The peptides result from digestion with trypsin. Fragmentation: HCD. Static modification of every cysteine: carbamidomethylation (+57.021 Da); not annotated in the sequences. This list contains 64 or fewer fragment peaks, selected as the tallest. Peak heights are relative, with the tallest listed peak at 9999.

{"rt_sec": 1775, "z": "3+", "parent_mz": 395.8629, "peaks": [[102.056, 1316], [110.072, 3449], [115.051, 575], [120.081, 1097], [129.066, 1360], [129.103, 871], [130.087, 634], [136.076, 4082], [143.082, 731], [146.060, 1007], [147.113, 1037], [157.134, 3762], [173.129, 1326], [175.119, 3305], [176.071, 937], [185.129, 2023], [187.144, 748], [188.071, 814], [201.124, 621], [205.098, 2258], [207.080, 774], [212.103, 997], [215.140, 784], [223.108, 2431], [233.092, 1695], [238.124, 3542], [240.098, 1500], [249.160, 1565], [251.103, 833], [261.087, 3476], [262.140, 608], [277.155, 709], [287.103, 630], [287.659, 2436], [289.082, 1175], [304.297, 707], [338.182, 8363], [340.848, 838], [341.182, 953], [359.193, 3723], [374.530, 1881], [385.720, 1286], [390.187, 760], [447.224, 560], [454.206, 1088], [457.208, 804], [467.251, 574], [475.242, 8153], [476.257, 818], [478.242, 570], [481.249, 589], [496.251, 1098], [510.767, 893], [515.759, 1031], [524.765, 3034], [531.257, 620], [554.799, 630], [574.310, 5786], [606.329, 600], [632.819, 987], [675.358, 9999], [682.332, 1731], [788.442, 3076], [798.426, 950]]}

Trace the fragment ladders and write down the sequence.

The precursor has m/z 395.8629 and charge 3+, which gives a neutral mass of 1184.567 Da.

Series: y; read from: C-terminus; start: water plus a proton (19.018):
y1 175.119: +156.101 = R
y2 338.182: +163.063 = Y
y3 475.242: +137.060 = H
y4 574.310: +99.068 = V
y5 675.358: +101.048 = T
y6 788.442: +113.084 = L/I
How far from the last y ion to MH+? 397.13 = an unread stretch

These steps get as far as <gap 397.13>LTVHYR, leaving the gaps open. Read L as L or I.

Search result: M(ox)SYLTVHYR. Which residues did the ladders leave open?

M(ox)SY accounts for the 397.13 gap (calc. 397.131).
The peptide's calculated mass is 1184.565 Da.

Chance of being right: 99%
Annotated peaks:
imm(H): 110.072
imm(Y): 136.076
TV-28 internal: 173.129
y1: 175.119
LT-28 internal: 187.144
TV internal: 201.124
a2: 207.080
LT internal: 215.140
SY-28 internal: 223.108
SY-18 internal: 233.092
y3^2+: 238.124
YL-28 internal: 249.160
SY internal: 251.103
YL internal: 277.155
y4^2+: 287.659
y2: 338.182
precursor-64^3+: 374.530
y6-18^2+: 385.720
precursor-17^3+: 390.187
b4-64: 447.224
y7-18^2+: 467.251
y3: 475.242
y7^2+: 476.257
y8-18^2+: 510.767
y4: 574.310
y5: 675.358
y6: 788.442